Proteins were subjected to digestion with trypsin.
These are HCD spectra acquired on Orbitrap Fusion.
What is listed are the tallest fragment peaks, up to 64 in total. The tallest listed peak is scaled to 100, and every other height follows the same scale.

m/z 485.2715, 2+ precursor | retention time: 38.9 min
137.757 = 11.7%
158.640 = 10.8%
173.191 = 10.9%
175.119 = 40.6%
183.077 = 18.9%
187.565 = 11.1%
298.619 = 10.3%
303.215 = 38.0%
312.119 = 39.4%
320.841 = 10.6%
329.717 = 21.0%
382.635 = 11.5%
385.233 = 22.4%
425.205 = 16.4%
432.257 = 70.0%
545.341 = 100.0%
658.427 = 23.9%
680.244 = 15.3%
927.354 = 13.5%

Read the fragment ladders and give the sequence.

A neutral mass of 968.528 Da follows from the precursor at m/z 485.2715 with charge 2+.

y fragments, read from the C-terminus, starting with one water and one proton (19.018):
y1 175.119: +156.101 = R
y2 303.215: +128.096 = K
y3 432.257: +129.042 = E
y4 545.341: +113.084 = L/I
y5 658.427: +113.086 = L/I
Delta mass, final y ion to intact peptide (MH+): 311.11 = a gap of unknown composition

b ladder as read from the N-terminus, with a proton (1.007) as the base:
b 183.077: +182.070 = a gap of unknown composition
b 312.119: +129.042 = E
b 425.205: +113.086 = L/I

What the steps support is (182.070 Da)ELLEKR; they leave the rest open. I and L are not distinguished.

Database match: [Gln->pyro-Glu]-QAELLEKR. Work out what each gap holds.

The gap of 182.070 is [Gln->pyro-Glu]-QA, calculated 182.069.
Whole peptide: calculated 968.529 Da, measured 968.528.

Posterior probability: 0.99
Marked peaks: 545.34 -> y4 | 432.26 -> y3 | 175.12 -> y1 | 312.12 -> b3 | 303.22 -> y2 | 658.43 -> y5 | 385.23 -> y6-H2O^2 | 329.72 -> y5^2 | 183.08 -> b2 | 425.21 -> b4